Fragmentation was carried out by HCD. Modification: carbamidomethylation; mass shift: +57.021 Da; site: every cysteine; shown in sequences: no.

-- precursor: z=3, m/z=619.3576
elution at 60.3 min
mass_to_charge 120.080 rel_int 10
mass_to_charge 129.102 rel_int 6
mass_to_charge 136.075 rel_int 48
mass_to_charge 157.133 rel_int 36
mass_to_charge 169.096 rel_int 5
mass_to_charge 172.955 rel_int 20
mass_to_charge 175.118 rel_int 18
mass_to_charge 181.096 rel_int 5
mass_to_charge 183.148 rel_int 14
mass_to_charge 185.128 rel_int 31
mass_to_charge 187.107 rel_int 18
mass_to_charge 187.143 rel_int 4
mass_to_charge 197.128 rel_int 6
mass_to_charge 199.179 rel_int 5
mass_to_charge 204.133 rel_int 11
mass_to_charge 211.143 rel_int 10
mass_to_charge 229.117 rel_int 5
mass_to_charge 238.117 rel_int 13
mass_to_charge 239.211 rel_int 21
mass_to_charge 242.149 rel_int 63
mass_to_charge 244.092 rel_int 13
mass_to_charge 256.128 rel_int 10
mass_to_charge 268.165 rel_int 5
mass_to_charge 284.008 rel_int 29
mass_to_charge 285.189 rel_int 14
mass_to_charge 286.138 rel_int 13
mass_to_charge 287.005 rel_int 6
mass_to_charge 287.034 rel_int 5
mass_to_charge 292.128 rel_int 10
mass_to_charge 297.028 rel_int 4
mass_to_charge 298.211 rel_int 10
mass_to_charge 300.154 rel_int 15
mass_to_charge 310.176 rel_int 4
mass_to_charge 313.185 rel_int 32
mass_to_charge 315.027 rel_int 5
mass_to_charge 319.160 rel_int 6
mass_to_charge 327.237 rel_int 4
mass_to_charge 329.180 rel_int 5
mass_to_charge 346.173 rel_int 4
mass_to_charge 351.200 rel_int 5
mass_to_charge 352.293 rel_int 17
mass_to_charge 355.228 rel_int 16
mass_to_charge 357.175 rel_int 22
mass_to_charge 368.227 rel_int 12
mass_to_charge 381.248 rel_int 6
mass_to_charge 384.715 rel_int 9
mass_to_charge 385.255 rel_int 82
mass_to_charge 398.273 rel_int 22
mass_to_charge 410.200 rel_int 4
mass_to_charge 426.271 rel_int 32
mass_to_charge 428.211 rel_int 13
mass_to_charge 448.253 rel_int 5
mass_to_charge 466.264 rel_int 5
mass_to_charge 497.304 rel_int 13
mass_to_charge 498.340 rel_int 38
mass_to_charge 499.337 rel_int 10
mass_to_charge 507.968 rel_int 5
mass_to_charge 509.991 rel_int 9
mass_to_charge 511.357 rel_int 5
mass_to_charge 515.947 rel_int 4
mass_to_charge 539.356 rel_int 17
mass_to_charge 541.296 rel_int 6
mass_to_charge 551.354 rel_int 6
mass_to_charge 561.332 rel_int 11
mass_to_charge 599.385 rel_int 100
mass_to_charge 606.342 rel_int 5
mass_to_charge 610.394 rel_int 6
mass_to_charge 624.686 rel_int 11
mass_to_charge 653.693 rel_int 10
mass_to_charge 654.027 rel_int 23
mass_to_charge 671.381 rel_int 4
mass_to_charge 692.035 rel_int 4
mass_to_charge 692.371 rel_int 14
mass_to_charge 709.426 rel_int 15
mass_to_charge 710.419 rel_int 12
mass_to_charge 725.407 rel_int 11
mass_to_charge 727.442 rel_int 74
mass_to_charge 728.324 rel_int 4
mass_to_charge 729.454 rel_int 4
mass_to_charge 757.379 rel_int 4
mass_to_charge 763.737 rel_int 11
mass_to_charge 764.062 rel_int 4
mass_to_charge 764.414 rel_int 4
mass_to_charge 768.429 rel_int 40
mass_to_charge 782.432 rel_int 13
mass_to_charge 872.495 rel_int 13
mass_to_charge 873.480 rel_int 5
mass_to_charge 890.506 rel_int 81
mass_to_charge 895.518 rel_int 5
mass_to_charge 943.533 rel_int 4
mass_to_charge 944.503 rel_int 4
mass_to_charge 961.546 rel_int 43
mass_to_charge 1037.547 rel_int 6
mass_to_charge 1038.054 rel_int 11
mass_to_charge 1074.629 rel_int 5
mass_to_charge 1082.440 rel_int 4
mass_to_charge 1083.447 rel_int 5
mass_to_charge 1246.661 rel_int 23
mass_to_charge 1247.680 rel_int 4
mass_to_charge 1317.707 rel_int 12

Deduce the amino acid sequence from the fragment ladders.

Neutral precursor mass: 1855.051 Da, from m/z 619.3576 at charge 3+.

Stepping through the y ions from the C-terminus, beginning from water plus a proton (19.018):
y1 175.118: +156.100 = R
y3 385.255: +210.137 = a mass that would fit L/I + P
y4 498.340: +113.085 = L/I
y5 599.385: +101.045 = T
y6 727.442: +128.057 = Q
y7 890.506: +163.064 = Y
y8 961.546: +71.040 = A
y9 1074.629: +113.083 = L/I
y11 1246.661: +172.032 = a mass that would fit D + G
y12 1317.707: +71.046 = A
MH+ minus the last y ion: 538.35 = a gap, left open

b series read N-terminus first; origin at a proton (1.007):
b ion 242.149: +241.142 = a mass that would fit L/I + Q
b ion 355.228: +113.079 = L/I
b ion 426.271: +71.043 = A
b ion 539.356: +113.085 = L/I
b ion 610.394: +71.038 = A
b ion 782.432: +172.038 = a mass that would fit D + G
b ion 895.518: +113.086 = L/I

Result: [241.142]LALA[172.038]LAYQTL[210.137]R, incomplete where a mass is shown. Any L could be I.

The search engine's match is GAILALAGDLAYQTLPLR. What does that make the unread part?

241.142 = GAI (calculated 241.143)
172.038 = GD (calculated 172.048)
210.137 = PL (calculated 210.137)
Whole peptide: calculated 1855.057 Da, measured 1855.051.

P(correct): 0.99
What each peak is: Imm-Y at 136.075 | int(AI-CO) at 157.133 | y1 at 175.118 | int(LP-CO) at 183.148 | int(AI) at 185.128 | int(LP) at 211.143 | int(DL) at 229.117 | b3 at 242.149 | int(AGD) at 244.092 | int(GDL) at 286.138 | int(YQ) at 292.128 | int(AIL) at 298.211 | int(DLA) at 300.154 | int(ALAG) at 313.185 | a4 at 327.237 | b4 at 355.228 | int(LAGD) at 357.175 | y3-NH3 at 368.227 | y3 at 385.255 | a5 at 398.273 | b5 at 426.271 | y4 at 498.340 | a6 at 511.357 | b6 at 539.356 | y5 at 599.385 | b7 at 610.394 | y6-H2O at 709.426 | y6-NH3 at 710.419 | y6 at 727.442 | b9 at 782.432 | y7-H2O at 872.495 | y7-NH3 at 873.480 | y7 at 890.506 | b10 at 895.518 | y8-H2O at 943.533 | y8-NH3 at 944.503 | y8 at 961.546 | y9 at 1074.629 | y11 at 1246.661 | y12 at 1317.707